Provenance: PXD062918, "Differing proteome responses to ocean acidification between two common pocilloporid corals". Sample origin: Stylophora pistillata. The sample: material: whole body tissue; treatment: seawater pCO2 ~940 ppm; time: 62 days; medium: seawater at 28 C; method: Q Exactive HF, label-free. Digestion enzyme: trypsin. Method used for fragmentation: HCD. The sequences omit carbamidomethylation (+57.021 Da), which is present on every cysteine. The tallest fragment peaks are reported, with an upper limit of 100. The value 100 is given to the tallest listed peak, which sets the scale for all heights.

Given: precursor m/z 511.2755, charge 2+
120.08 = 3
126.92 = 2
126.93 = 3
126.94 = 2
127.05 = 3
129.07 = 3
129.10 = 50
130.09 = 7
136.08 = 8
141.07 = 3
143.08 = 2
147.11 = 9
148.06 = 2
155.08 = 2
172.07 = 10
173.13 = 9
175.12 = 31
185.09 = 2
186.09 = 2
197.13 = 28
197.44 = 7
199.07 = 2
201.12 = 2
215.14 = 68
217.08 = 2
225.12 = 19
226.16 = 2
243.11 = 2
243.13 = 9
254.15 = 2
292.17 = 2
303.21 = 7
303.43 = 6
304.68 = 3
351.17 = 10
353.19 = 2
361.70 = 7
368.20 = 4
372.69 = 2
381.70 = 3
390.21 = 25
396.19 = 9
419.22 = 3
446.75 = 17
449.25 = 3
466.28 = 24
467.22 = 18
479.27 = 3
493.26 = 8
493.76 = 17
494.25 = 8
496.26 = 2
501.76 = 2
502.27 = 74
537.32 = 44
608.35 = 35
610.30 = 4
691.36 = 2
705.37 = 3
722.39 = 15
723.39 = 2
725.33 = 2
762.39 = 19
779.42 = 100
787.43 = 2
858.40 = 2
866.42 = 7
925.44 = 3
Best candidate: ELGNAAYKR
Estimated probability: 99%
Other candidates: none in contention
PTMs: none | Elemental formula: C44H72N14O14 | Precursor error: +1.2 ppm | Explained intensity: 71% | Backbone bonds with an ion: 8 of 8 | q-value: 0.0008 | Protein: Stress-induced-phosphoprotein 1 (STIP1, A0A2B4SGF0) | Position in protein: 238-246 | Protein's organism: Stylophora pistillata | Order not shown by the fragments: none
Peak assignments: 136.08 = Imm-Y, 143.08 = int(AA), 172.07 = int(GN), 175.12 = y1, 186.09 = int(NA), 215.14 = a2, 225.12 = b2-18, 243.11 = int(GNA), 243.13 = b2, 292.17 = int(YK), 303.21 = y2, 304.68 = y5^2, 353.19 = y6-17^2, 361.70 = y6^2, 381.70 = y7-17^2, 390.21 = y7^2, 396.19 = b4-18, 446.75 = y8^2, 449.25 = y3-17, 466.28 = y3, 467.22 = b5-18, 502.27 = precursor-18^2, 537.32 = y4, 608.35 = y5, 705.37 = y6-17, 722.39 = y6, 762.39 = y7-17, 779.42 = y7